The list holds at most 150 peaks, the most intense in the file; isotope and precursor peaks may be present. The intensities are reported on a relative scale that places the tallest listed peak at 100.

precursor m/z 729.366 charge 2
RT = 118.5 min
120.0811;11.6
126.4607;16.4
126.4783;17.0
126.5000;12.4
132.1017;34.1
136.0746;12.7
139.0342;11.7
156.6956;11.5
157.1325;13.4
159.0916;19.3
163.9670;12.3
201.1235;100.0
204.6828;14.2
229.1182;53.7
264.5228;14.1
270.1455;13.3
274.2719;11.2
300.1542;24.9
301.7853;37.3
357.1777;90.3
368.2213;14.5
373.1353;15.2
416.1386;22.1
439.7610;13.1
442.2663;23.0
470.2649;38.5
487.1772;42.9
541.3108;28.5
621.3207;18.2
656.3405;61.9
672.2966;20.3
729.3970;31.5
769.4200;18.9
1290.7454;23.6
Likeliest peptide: DLAGLWLADADNAL
Confidence: secure
Modifications: none; Matched intensity: 56%; Backbone bonds with an ion: 7 of 13; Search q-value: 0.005; From protein: Nuclear pore complex protein Nup85 (SMACR_12117, A0A8S8ZW41); Termini: one end was not made by the enzyme; Stretches of unproven order: D1-L2, A8-A13
Peak assignments: {"132.10": "y1 +L", "229.12": "b2 +DL", "300.15": "b3 +A", "357.18": "b4 +G", "470.26": "b5 +L", "656.34": "b6 +W", "769.42": "b7 +L", "201.12": "a2", "442.27": "a5", "373.14": "int. ADAD", "416.14": "int. DADN", "159.09": "imm. W"}

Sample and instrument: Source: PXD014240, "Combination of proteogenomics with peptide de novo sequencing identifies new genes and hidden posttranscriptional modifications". Sample species: Sordaria macrospora. Sample details: strain: R19027 (wild type); genotype: wild type; genome: PRJNA391581; material: mycelium; time: 7 days; medium: BMM liquid medium; method: trypsin digestion, pH 8. The protease here was trypsin.